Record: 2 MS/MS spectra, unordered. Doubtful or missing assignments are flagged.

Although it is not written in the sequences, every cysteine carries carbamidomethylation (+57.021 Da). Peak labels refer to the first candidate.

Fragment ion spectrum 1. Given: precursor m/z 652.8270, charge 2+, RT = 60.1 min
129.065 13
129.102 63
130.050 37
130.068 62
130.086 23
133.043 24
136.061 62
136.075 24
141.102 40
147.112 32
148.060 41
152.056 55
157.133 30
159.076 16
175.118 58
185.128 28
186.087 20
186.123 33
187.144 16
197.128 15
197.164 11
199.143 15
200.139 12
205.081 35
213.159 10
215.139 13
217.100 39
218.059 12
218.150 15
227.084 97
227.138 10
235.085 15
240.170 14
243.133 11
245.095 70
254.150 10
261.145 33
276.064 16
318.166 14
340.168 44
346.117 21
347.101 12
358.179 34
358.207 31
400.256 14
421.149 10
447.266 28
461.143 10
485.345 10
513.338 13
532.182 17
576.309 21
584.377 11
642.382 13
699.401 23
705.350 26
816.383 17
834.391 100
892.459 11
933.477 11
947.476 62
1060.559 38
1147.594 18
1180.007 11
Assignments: 130.068 [a1+], 175.118 [y1+], 215.139 [internal IE-CO], 217.100 [a2+], 227.084 [b2-H2O+], 243.133 [internal IE], 245.095 [b2+], 340.168 [b3-H2O+], 358.179 [b3+], 447.266 [y4+], 576.309 [y5+], 705.350 [y6+], 816.383 [y7-H2O+], 834.391 [y7+], 947.476 [y8+], 1060.559 [y9+], 1147.594 [y10+]
Candidate: [+26.0157]-MSLIEEEGSKR
Certainty: 75%

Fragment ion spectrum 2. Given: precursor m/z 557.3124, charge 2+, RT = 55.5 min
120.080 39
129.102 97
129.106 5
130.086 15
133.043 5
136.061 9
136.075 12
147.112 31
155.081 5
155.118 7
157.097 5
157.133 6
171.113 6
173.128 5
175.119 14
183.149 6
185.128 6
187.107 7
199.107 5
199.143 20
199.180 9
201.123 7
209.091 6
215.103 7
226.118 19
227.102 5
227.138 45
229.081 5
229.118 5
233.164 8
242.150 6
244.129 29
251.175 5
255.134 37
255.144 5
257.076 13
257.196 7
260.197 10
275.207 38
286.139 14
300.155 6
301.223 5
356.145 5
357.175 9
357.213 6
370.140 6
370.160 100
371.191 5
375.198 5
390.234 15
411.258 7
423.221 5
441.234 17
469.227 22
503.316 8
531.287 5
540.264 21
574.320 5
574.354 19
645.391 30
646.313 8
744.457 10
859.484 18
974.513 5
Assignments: 129.102 [y1-H2O+], 130.086 [y1-NH3+], 147.112 [y1+], 157.133 [internal AL-CO], 171.113 [internal VA], 185.128 [internal AL], 187.107 [internal DV-CO], 201.123 [internal LD-CO], 215.103 [internal DV], 227.138 [a2+], 229.118 [internal LD], 242.150 [internal VAA], 244.129 [internal DK], 255.134 [b2+], 257.196 [y2-H2O+], 275.207 [y2+], 286.139 [internal DVA], 300.155 [internal ALD], 357.175 [internal DVAA], 357.213 [internal LDK], 370.160 [b3+], 371.191 [internal AALD], 390.234 [y3+], 441.234 [a4+], 469.227 [b4+], 503.316 [y4+], 540.264 [b5+], 574.354 [y5+], 645.391 [y6+], 744.457 [y7+], 859.484 [y8+], 974.513 [y9+]
Candidate: [+26.0157]-IDDVAALDKK
Certainty: 90%
Monoisotopic mass: 1112.6077 Da
Mass error: +2.2 ppm
Explained intensity: 71%

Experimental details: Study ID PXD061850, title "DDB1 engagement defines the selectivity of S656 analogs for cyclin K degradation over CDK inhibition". The sample was obtained from Homo sapiens. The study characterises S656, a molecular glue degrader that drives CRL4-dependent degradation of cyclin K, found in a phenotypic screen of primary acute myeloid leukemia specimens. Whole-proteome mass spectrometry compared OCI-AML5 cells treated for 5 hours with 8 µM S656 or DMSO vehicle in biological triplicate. Recorded for this sample: strain: OCI-AML5; material: cells. The protein sample was treated with trypsin for digestion. These are HCD spectra acquired on Q Exactive HF.